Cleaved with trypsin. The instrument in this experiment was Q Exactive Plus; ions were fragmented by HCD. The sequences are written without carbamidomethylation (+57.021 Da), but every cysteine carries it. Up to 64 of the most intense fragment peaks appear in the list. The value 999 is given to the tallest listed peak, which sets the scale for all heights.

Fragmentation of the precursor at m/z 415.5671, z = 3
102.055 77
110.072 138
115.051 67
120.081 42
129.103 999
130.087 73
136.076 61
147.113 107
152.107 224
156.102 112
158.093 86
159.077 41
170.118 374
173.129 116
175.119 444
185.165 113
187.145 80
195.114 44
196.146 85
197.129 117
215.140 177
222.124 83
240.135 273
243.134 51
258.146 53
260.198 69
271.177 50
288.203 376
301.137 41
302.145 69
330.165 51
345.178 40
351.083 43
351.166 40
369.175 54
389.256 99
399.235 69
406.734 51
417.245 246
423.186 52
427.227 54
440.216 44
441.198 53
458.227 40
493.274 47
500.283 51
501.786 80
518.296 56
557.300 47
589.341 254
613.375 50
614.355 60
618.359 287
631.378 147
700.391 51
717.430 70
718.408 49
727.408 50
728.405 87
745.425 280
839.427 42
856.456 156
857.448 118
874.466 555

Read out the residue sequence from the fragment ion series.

With a charge of 3+, the precursor at m/z 415.5671 amounts to 1243.679 Da as a neutral molecule.

y ions read from the C-terminal end; the starting point is water plus a proton (19.018):
y1 175.119: +156.101 = R
y2 288.203: +113.084 = L/I
y3 417.245: +129.042 = E
y ion 631.378: +214.133 = a gap consistent with L/I + T
y ion 745.425: +114.047 = N
y ion 874.466: +129.041 = E
What remains between the final y ion and the whole peptide (MH+)? 370.22 = a stretch of undetermined residues

These singly charged ions give only part of the sequence: {370.22}EN{214.133}ELR. Leu and Ile weigh the same, so both are written L.

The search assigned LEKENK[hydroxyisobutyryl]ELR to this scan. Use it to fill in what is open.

370.22 Da is LEK, whose residues add up to 370.222.
214.133 Da is K[hydroxyisobutyryl], whose residues add up to 214.132.
The peptide's calculated mass is 1243.677 Da.

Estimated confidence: very likely
Explained peaks: 874.47 = y6; 175.12 = y1; 288.20 = y2; 745.43 = y5; 417.25 = y3; 215.14 = a2; 856.46 = y6-H2O; 631.38 = y4; 158.09 = y1-NH3; 501.79 = y7++; 102.06 = imm E; 399.24 = y3-H2O; 614.36 = y4-NH3; 243.13 = b2; 727.41 = y5-H2O; 271.18 = y2-NH3; 557.30 = y8-H2O++; 493.27 = y7-NH3++; 440.22 = int. ENK[hydroxyisobutyryl]-H2O; 458.23 = int. ENK[hydroxyisobutyryl]